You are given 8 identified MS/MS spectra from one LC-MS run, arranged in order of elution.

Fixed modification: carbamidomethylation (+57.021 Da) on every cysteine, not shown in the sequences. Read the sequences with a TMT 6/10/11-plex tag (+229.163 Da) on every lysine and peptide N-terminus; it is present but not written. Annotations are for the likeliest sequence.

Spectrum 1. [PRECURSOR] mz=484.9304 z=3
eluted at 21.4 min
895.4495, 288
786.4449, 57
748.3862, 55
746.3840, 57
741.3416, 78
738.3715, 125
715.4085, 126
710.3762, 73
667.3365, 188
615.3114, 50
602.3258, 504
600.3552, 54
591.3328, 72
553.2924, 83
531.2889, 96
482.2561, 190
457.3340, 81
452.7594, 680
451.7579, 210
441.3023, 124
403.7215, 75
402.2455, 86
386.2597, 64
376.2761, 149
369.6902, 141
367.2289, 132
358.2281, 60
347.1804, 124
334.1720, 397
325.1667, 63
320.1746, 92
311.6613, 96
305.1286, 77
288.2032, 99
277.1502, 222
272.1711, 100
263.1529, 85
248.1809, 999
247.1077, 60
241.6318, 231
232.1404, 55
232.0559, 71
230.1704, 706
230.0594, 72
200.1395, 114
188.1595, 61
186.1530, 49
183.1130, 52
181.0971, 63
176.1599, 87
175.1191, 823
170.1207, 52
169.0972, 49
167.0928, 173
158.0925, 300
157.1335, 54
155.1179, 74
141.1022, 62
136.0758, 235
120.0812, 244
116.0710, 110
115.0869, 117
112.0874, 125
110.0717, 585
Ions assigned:
* 110.0717 = immonium H
* 112.0874 = immonium R-17
* 158.0925 = y1-17
* 175.1191 = y1
* 230.1704 = tag ion
* 241.6318 = b2(2+)
* 277.1502 = b3(2+)
* 325.1667 = b4-18(2+)
* 334.1720 = b4(2+)
* 367.2289 = b1
* 369.6902 = b5(2+)
* 402.2455 = y3
* 482.2561 = b2
* 531.2889 = y4
* 553.2924 = b3
* 602.3258 = y5
* 667.3365 = b4
* 710.3762 = a5
* 715.4085 = y6
* 738.3715 = b5
* 786.4449 = y7
Assignment: HDANAIAEQVR [99%]

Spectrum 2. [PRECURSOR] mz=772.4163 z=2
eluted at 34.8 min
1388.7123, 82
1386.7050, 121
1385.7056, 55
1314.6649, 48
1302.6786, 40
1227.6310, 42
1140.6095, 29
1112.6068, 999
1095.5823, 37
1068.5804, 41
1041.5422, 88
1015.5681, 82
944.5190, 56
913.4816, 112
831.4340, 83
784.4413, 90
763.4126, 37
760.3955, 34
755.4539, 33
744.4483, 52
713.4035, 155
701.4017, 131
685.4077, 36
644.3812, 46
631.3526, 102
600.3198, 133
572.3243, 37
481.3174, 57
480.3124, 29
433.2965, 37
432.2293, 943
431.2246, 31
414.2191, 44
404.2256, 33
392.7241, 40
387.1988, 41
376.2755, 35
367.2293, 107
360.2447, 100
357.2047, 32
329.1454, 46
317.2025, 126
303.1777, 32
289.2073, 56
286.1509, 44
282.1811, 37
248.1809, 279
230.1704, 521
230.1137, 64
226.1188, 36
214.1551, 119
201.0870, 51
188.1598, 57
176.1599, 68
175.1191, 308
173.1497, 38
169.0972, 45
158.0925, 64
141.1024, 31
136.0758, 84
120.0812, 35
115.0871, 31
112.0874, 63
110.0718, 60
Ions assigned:
* 112.0874 = immonium R-17
* 141.1024 = internal PA-28
* 158.0925 = y1-17
* 169.0972 = internal PA
* 175.1191 = y1
* 201.0870 = internal AE
* 230.1137 = internal TQ
* 230.1704 = tag ion
* 282.1811 = internal PAI
* 286.1509 = y2-17
* 289.2073 = a1
* 303.1777 = y2
* 317.2025 = b1
* 329.1454 = internal AEQ
* 387.1988 = y3-17
* 404.2256 = y3
* 414.2191 = b2-18
* 432.2293 = b2
* 572.3243 = a4
* 600.3198 = b4
* 631.3526 = y5
* 685.4077 = a5
* 713.4035 = b5
* 760.3955 = y6
* 763.4126 = precursor-18(2+)
* 784.4413 = b6
* 831.4340 = y7
* 913.4816 = b7
* 944.5190 = y8
* 1041.5422 = b8
* 1095.5823 = y10-17
* 1112.6068 = y10
* 1140.6095 = b9
* 1227.6310 = y11
Assignment: SDPAIAEQVTQR [99%]

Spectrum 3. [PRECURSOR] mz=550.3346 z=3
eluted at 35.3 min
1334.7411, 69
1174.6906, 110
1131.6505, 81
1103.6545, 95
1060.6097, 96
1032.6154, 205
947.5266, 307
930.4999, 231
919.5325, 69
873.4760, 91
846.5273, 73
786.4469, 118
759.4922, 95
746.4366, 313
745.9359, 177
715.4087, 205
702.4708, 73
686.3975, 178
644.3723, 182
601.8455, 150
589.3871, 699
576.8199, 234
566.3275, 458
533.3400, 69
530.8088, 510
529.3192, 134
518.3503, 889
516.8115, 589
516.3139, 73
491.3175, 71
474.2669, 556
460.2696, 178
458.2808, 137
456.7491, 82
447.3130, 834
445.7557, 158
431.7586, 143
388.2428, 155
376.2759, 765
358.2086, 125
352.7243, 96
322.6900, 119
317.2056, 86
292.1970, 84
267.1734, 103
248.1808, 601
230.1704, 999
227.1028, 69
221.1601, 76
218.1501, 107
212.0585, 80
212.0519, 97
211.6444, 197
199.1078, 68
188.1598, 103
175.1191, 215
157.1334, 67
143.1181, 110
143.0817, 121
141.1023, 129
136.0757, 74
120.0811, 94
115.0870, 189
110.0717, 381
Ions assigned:
* 115.0870 = internal AA-28
* 120.0811 = immonium F
* 143.0817 = internal AA
* 230.1704 = tag ion
* 267.1734 = b2(2+)
* 322.6900 = b3-17(2+)
* 358.2086 = b4-17(2+)
* 376.2759 = y1
* 445.7557 = b6(2+)
* 447.3130 = y2
* 474.2669 = b7(2+)
* 516.3139 = b2-17
* 518.3503 = y3
* 530.8088 = b8(2+)
* 533.3400 = b2
* 566.3275 = b9(2+)
* 589.3871 = y4
* 601.8455 = b10(2+)
* 644.3723 = b3-17
* 702.4708 = y5
* 715.4087 = b4-17
* 759.4922 = y6
* 786.4469 = b5-17
* 846.5273 = y7
* 873.4760 = b6-17
* 919.5325 = a7
* 930.4999 = b7-17
* 947.5266 = b7
* 1032.6154 = a8
* 1060.6097 = b8
* 1103.6545 = a9
* 1131.6505 = b9
Assignment: FRQAASGLAAAK [99%]

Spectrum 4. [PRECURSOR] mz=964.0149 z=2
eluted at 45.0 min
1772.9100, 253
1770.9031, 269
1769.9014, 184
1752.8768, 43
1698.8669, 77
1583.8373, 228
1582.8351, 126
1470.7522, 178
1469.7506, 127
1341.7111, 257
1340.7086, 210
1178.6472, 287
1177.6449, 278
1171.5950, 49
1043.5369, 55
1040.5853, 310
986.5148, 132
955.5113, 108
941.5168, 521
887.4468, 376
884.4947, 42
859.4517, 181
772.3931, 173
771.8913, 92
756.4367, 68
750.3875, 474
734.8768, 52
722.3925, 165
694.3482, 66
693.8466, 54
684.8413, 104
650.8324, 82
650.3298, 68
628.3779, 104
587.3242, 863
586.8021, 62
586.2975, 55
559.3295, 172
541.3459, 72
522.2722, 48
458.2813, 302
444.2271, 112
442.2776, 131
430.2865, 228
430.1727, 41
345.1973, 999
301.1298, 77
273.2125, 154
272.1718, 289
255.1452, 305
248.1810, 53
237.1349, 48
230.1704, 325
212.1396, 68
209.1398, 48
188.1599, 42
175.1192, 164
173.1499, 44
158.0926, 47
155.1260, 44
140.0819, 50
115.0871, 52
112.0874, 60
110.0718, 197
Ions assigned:
* 110.0718 = immonium H
* 112.0874 = immonium R-17
* 158.0926 = y1-17
* 175.1192 = y1
* 209.1398 = internal HV-28
* 230.1704 = tag ion
* 237.1349 = internal HV
* 255.1452 = y2-17
* 272.1718 = y2
* 301.1298 = internal YH
* 345.1973 = b1
* 430.1727 = internal EYH
* 430.2865 = a2
* 442.2776 = y4
* 458.2813 = b2
* 522.2722 = b7(2+)
* 541.3459 = y5
* 559.3295 = a3
* 586.2975 = b8(2+)
* 586.8021 = b8(2+) isotope
* 587.3242 = b3
* 628.3779 = y6
* 650.3298 = b9(2+)
* 650.8324 = b9(2+) isotope
* 684.8413 = b10-18(2+)
* 693.8466 = b10(2+)
* 694.3482 = b10(2+) isotope
* 722.3925 = a4
* 750.3875 = b4
* 756.4367 = y7
* 771.8913 = b12(2+)
* 859.4517 = a5
* 884.4947 = y8
* 887.4468 = b5
* 941.5168 = y9
* 955.5113 = precursor-17(2+)
* 986.5148 = b6
* 1040.5853 = y10
* 1043.5369 = b7
* 1171.5950 = b8
* 1177.6449 = y11
* 1178.6472 = y11 isotope
* 1340.7086 = y12
* 1341.7111 = y12 isotope
* 1469.7506 = y13
* 1470.7522 = y13 isotope
* 1582.8351 = y14
* 1583.8373 = y14 isotope
Assignment: DIEYHVGQQSVGLPR [99%]

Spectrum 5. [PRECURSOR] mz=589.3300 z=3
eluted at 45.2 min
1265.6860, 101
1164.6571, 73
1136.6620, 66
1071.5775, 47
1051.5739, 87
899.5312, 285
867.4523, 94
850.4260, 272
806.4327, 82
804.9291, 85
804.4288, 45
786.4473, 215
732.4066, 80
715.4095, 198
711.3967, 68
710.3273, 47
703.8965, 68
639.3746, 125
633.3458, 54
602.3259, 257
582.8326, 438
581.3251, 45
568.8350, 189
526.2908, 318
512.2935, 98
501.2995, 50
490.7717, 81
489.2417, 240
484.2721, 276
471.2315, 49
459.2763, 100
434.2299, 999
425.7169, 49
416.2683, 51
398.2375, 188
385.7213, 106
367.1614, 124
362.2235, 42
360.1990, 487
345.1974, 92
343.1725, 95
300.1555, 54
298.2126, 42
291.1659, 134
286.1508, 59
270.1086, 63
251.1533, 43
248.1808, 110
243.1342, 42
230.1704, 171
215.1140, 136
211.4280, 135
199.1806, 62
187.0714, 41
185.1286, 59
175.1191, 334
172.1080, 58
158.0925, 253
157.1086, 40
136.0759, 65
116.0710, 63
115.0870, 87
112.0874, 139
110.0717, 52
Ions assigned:
* 112.0874 = immonium R-17
* 157.1086 = y1-18
* 158.0925 = y1-17
* 175.1191 = y1
* 185.1286 = internal IA
* 187.0714 = internal EG
* 215.1140 = y2-17
* 230.1704 = tag ion
* 243.1342 = internal IE
* 251.1533 = b2(2+)
* 270.1086 = internal PGD
* 286.1508 = y3-17
* 291.1659 = b3-17(2+)
* 298.2126 = internal IAL
* 300.1555 = internal DIA
* 343.1725 = y4-17
* 345.1974 = b1
* 360.1990 = y4
* 367.1614 = internal PPGD
* 425.7169 = b6-17(2+)
* 434.2299 = b6(2+)
* 471.2315 = y5-18
* 484.2721 = b2-17
* 489.2417 = y5
* 490.7717 = b7(2+)
* 501.2995 = b2
* 526.2908 = b8(2+)
* 581.3251 = b3-17
* 582.8326 = b9(2+)
* 602.3259 = y6
* 633.3458 = y13(2+)
* 639.3746 = b10(2+)
* 703.8965 = b11(2+)
* 711.3967 = y14(2+)
* 715.4095 = y7
* 732.4066 = b12(2+)
* 786.4473 = y8
* 850.4260 = b6-17
* 867.4523 = b6
* 899.5312 = y9
* 1051.5739 = b8
* 1071.5775 = y11
* 1136.6620 = a9
* 1164.6571 = b9
* 1265.6860 = y13
Assignment: DRPPGDIALIEGAGR [99%]

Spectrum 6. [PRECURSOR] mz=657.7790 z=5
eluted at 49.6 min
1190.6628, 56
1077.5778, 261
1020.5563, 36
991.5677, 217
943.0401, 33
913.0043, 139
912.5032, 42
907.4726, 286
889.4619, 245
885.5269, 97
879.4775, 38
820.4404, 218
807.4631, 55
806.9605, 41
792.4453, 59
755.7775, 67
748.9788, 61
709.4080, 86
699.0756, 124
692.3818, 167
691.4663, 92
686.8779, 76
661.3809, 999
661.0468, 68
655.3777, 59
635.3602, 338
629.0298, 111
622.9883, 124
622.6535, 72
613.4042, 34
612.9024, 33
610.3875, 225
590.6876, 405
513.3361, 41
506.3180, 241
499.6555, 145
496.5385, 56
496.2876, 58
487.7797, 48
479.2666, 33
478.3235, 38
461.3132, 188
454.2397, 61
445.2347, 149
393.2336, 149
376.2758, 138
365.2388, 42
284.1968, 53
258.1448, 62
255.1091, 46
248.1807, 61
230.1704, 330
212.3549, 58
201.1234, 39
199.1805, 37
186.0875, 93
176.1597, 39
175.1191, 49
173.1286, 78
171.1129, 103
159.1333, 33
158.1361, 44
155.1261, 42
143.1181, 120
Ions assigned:
* 143.1181 = internal IG-28
* 171.1129 = internal IG
* 173.1286 = internal SI-28
* 186.0875 = internal GQ
* 201.1234 = internal SI
* 230.1704 = tag ion
* 258.1448 = internal SIG
* 284.1968 = internal IGI
* 365.2388 = a1
* 376.2758 = y1
* 393.2336 = b1
* 461.3132 = y6(3+)
* 478.3235 = a2
* 499.6555 = y7(3+)
* 506.3180 = b2
* 513.3361 = y2
* 590.6876 = y10(3+)
* 610.3875 = y3
* 629.0298 = y11(3+)
* 635.3602 = b3
* 661.3809 = y12(3+)
* 691.4663 = y6(2+)
* 692.3818 = b4
* 699.0756 = y13(3+)
* 748.9788 = y7(2+)
* 755.7775 = y15(3+)
* 792.4453 = a5
* 820.4404 = b5
* 879.4775 = a6
* 885.5269 = y10(2+)
* 889.4619 = b6-18
* 907.4726 = b6
* 943.0401 = y11(2+)
* 991.5677 = y12(2+)
* 1020.5563 = b7
* 1077.5778 = b8
* 1190.6628 = b9
Assignment: YIEGQSIGIIPDGTDDKGKPHK [99%]

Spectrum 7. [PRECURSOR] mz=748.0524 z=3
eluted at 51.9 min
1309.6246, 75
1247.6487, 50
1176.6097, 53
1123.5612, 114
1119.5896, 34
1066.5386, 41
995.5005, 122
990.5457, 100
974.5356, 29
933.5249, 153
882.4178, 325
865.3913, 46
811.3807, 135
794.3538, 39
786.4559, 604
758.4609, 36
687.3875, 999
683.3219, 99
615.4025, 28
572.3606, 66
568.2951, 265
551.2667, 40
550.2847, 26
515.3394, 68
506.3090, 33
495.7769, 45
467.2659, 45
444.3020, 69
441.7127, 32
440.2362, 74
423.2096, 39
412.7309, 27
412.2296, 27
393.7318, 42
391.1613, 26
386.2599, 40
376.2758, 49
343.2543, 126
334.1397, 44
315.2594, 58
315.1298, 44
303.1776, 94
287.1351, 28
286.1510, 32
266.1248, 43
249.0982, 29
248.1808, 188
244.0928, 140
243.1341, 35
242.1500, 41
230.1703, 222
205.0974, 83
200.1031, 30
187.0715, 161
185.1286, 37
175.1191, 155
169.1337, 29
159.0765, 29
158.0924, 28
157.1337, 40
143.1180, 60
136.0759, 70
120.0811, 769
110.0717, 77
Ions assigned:
* 110.0717 = immonium H
* 120.0811 = immonium F
* 157.1337 = internal AI-28
* 158.0924 = y1-17
* 159.0765 = internal GE-28
* 175.1191 = y1
* 185.1286 = internal AI
* 187.0715 = internal GE
* 200.1031 = internal AQ
* 205.0974 = internal FG
* 230.1703 = tag ion
* 242.1500 = internal GAI
* 244.0928 = internal QD
* 266.1248 = internal QH
* 286.1510 = y2-17
* 303.1776 = y2
* 315.1298 = internal AQD
* 315.2594 = a1
* 334.1397 = internal FGE
* 343.2543 = b1
* 391.1613 = internal FGEG
* 423.2096 = y3-17
* 440.2362 = y3
* 441.7127 = y7(2+)
* 444.3020 = b2
* 515.3394 = b3
* 550.2847 = y4-18
* 551.2667 = y4-17
* 568.2951 = y4
* 572.3606 = b4
* 683.3219 = y5
* 687.3875 = b5
* 758.4609 = a6
* 786.4559 = b6
* 794.3538 = y6-17
* 811.3807 = y6
* 865.3913 = y7-17
* 882.4178 = y7
* 933.5249 = b7
* 990.5457 = b8
* 995.5005 = y8
* 1066.5386 = y9
* 1119.5896 = b9
* 1123.5612 = y10
* 1176.6097 = b10
* 1247.6487 = b11
* 1309.6246 = y12
Assignment: ITAGDVFGEGAIAQDQHQR [99%]

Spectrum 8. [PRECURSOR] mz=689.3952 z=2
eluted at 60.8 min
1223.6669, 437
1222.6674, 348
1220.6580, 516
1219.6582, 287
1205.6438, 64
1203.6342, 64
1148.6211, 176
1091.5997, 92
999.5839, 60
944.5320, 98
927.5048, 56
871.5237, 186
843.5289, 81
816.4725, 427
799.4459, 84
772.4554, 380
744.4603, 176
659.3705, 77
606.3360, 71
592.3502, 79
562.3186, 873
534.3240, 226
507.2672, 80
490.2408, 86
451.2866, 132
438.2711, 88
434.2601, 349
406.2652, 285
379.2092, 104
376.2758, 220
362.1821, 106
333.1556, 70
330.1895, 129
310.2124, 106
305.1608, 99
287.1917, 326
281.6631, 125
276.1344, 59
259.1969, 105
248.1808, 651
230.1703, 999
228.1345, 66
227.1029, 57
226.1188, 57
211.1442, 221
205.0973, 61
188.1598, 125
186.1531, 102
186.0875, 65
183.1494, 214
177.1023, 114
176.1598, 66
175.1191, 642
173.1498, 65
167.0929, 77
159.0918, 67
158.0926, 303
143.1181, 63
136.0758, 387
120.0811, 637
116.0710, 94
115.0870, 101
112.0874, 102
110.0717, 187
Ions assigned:
* 112.0874 = immonium R-17
* 120.0811 = immonium F
* 158.0926 = y1-17
* 175.1191 = y1
* 177.1023 = internal GF-28
* 183.1494 = internal PL-28
* 186.0875 = internal QG
* 205.0973 = internal GF
* 211.1442 = internal PL
* 226.1188 = internal QP
* 228.1345 = internal VQ
* 230.1703 = tag ion
* 259.1969 = a1
* 276.1344 = internal FQ
* 287.1917 = b1
* 305.1608 = y2-17
* 310.2124 = internal PLV
* 333.1556 = internal QGF
* 362.1821 = y3-17
* 379.2092 = y3
* 406.2652 = a2
* 434.2601 = b2
* 438.2711 = internal QPLV
* 490.2408 = y4-17
* 507.2672 = y4
* 534.3240 = a3
* 562.3186 = b3
* 606.3360 = y5
* 659.3705 = b4
* 744.4603 = a5
* 772.4554 = b5
* 799.4459 = y7-17
* 816.4725 = y7
* 843.5289 = a6
* 871.5237 = b6
* 927.5048 = y8-17
* 944.5320 = y8
* 999.5839 = b7
* 1091.5997 = y9
Assignment: GFQPLVQGFR [99%]

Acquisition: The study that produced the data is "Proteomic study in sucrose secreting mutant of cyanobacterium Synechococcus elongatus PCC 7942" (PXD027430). This one is from Synechococcus elongatus PCC 7942 = FACHB-805. Proteomic analysis of a Synechococcus elongatus PCC 7942 strain engineered for inducible sucrose secretion, to see how sucrose export changes the proteome. Samples were TMT-labelled and pooled, so the single run holds several conditions mixed together. The sample: strain: PCC 7942. The peptides result from digestion with trypsin. Acquired on Q Exactive HF.